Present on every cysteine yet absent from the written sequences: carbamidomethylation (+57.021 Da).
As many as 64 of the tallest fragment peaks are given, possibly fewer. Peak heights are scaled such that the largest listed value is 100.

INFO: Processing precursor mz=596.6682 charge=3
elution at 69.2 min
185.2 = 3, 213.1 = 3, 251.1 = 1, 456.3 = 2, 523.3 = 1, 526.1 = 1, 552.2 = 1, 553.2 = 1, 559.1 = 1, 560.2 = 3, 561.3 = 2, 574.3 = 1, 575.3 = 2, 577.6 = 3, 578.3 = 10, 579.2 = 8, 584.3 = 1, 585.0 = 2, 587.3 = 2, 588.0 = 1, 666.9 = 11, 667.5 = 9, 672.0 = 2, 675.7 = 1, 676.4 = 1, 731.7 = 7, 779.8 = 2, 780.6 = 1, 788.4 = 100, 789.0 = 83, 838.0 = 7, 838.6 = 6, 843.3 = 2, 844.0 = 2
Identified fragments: 185.2 a2, 213.1 b2, 666.9 y13²⁺, 731.7 y14²⁺, 788.4 y15²⁺, 838.0 y16²⁺
Ranking:
1. IVNEPTAAALAYGIEKK, probability 0.90
Formula: C81H134N20O25; Calculated monoisotopic mass: 1786.9829 Da; Explained intensity: 46%; Bonds covered: 4 of 16

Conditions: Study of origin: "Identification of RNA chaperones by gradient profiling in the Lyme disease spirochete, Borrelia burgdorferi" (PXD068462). Biological source: Borreliella burgdorferi. Cell lysate separated on 10-40% glycerol gradient into 20 fractions; filter-aided SDS/urea digestion with trypsin, C18 desalting; nanoAcquity BEH C18 nanoLC, LTQ Orbitrap Velos, top-10 data-dependent CID, label-free. Digest: trypsin. Spectra were acquired by CID fragmentation; the instrument was LTQ Orbitrap Velos. Fragment tolerance: 0.5 m/z.